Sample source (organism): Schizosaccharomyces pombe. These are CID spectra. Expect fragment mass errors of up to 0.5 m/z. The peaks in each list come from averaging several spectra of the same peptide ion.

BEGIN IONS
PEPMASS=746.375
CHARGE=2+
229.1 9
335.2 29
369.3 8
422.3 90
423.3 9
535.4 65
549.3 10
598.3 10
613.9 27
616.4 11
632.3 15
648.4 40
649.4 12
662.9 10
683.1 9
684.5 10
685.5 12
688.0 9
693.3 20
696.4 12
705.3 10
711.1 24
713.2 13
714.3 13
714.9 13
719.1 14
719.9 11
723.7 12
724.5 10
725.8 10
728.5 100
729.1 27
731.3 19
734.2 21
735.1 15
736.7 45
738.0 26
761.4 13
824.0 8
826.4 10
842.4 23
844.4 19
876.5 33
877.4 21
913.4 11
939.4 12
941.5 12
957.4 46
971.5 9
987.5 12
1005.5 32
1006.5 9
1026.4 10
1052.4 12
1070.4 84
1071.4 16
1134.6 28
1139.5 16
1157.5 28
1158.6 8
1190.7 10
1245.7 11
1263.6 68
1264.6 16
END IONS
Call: VEEEEDLLLSSTK
Confidence: 99%
Other possibilities: none
Formula: C63H106N14O27; Calculated monoisotopic mass: 1490.7352 Da; Share of listed intensity explained: 58%; From protein: MIP18 family protein C144.16 (SPAC144.16, Q9UTL0); Location: 22-34; Protein's organism: Schizosaccharomyces pombe; Order not shown by the fragments: V1-E2, S11-K13
Peak assignments:
229.1 b2
335.2 y3
422.3 y4
423.3 y4 iso1
535.4 y5
598.3 b5-H2O
616.4 b5
632.3 y11^2
648.4 y6
649.4 y6 iso1
713.2 b6-H2O
731.3 b6
761.4 y7
826.4 b7-H2O
844.4 b7
876.5 y8
877.4 y8 iso1
939.4 b8-H2O
957.4 b8
987.5 y9-H2O
1005.5 y9
1006.5 y9 iso1
1070.4 b9
1071.4 b9 iso1
1134.6 y10
1139.5 b10-H2O
1157.5 b10
1158.6 b10 iso1
1263.6 y11
1264.6 y11 iso1